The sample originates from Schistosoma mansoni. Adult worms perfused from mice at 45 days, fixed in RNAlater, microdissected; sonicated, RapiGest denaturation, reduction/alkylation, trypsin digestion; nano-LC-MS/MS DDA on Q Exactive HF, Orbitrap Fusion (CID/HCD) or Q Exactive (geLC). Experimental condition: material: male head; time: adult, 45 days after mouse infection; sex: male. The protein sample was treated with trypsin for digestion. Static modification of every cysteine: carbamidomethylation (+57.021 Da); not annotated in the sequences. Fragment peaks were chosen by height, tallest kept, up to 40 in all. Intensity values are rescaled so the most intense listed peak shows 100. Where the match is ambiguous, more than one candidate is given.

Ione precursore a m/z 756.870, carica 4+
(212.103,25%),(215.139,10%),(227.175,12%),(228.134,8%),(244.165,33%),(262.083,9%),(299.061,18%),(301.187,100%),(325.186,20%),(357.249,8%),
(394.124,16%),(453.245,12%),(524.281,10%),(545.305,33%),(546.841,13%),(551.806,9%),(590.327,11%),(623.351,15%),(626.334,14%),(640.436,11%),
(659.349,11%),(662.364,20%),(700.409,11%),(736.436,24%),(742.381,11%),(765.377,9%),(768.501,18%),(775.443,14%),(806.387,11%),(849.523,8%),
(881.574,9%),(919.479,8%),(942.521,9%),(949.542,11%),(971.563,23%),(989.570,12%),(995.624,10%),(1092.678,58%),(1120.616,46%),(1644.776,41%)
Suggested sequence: GIKPEHIITMMYDDIAYNLM[Oxidation]NPFPGK, probability 90%
PTMs: oxidation on M20
Calculated mass: 3023.4595 Da
Share of listed intensity explained: 59%
Measured neutral mass: 3023.451 Da
Order not shown by the fragments: G1-H6, I8-T9, Y12-D13, I15-N18, P22-F23, P24-K26
Explained peaks: 212.103 -> internal-NP, 215.139 -> internal-IT, 227.175 -> internal-II, 228.134 -> internal-NL, 262.083 -> internal-M[Oxidation]N, 301.187 -> y3, 394.124 -> internal-YDD, 545.305 -> y5, 551.806 -> b10-H2O 2+, 590.327 -> internal-PEHII, 626.334 -> b11 2+, 659.349 -> y6, 662.364 -> b6, 765.377 -> b13 2+, 775.443 -> b7, 806.387 -> y7, 919.479 -> y8, 971.563 -> b9-H2O, 989.570 -> b9, 1120.616 -> b10, 1644.776 -> b14